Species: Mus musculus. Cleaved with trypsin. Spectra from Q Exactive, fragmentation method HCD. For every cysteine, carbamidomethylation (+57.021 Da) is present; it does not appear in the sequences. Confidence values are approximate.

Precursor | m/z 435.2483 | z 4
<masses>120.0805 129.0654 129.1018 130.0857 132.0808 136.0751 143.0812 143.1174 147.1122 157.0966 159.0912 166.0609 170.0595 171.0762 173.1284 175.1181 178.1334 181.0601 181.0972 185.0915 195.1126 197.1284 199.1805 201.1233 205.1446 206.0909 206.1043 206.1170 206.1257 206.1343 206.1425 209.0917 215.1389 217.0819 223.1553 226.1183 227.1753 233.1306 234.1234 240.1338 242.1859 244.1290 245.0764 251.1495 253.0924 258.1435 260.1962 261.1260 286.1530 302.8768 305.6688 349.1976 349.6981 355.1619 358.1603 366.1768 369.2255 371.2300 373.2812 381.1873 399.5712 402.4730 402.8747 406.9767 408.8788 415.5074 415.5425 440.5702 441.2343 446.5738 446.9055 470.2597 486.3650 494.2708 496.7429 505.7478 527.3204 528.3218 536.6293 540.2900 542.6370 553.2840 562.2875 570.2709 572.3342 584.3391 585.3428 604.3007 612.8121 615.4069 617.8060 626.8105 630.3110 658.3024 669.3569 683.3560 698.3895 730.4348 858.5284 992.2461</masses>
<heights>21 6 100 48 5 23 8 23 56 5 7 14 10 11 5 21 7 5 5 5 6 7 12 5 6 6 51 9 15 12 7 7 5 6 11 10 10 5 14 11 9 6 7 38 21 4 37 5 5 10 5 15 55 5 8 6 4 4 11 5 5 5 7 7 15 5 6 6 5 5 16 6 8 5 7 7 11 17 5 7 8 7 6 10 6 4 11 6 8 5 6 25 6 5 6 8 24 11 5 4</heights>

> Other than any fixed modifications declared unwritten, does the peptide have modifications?
Nope.

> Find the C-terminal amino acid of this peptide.
Lysine [K].

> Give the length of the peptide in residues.
Residue count: 15.

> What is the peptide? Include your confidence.
LHDKTGVEKDEIILK [very strong]

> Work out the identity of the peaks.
{"129.10": "y1-H2O", "147.11": "y1", "130.09": "y1-NH3", "251.15": "b2", "260.20": "y2", "626.81": "b11++", "223.16": "a2", "240.13": "internal TGV-H2O", "373.28": "y3", "730.43": "y6", "242.19": "y2-H2O", "358.16": "internal DEI", "683.36": "b12++", "486.37": "y4", "553.28": "b10-H2O++", "406.98": "y14++++", "366.18": "b3", "572.33": "y10++", "617.81": "b11-H2O++", "562.29": "b10++", "381.19": "internal HDK", "858.53": "y7", "615.41": "y5", "494.27": "b4", "258.14": "internal TGV"}